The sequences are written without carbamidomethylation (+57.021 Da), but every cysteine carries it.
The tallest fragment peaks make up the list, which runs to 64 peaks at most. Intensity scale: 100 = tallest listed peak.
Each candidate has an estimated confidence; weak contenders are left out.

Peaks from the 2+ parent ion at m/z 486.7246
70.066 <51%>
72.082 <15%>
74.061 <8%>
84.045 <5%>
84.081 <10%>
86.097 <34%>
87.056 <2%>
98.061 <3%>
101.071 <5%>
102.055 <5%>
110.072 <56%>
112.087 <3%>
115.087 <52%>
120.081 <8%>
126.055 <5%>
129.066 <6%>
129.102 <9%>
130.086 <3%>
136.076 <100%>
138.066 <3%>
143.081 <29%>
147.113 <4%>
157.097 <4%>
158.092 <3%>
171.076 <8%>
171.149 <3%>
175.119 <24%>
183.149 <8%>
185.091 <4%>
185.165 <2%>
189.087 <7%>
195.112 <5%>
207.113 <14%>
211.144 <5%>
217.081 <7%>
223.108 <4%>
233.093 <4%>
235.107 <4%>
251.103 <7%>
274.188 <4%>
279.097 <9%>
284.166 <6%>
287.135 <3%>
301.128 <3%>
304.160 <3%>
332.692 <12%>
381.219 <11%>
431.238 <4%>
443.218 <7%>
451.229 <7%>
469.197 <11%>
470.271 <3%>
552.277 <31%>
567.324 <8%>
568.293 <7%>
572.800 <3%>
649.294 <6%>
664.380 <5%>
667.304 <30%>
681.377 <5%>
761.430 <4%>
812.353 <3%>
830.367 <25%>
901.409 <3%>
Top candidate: AAYDTFER
Assignment confidence: 99%
Next best: nothing close
Chemical formula: C43H61N11O15; Precursor error: -0.2 ppm; Bond coverage: 7 of 7; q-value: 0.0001; Source protein: DNA gyrase subunit B (gyrB, Q1DFM8); Species: Myxococcus xanthus; Measured neutral mass: 971.435 Da; Order taken from the database: none
Matched peaks:
y1	175.119
y2	304.160
y3	451.229
y4	552.277
y5	667.304
y6	830.367
y7	901.409
b2	143.081
y1-NH3	158.092
y2-NH3	287.135
y5-H2O	649.294
y6-H2O	812.353
a2	115.087
int. DT-CO	189.087
int. AY-CO	207.113
int. DT	217.081
int. AY	235.107
int. YD-CO	251.103
int. YD	279.097
immonium T	74.061
immonium E-H2O	84.045
immonium E	102.055
immonium R-NH3	112.087
immonium F	120.081
immonium Y	136.076

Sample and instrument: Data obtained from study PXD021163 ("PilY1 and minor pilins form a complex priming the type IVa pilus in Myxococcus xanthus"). The specimen is from Myxococcus xanthus DK 1622. Conditions of this sample: strain: DK1622 derivative. The protein sample was treated with trypsin for digestion. Mass spectrometer: Q Exactive.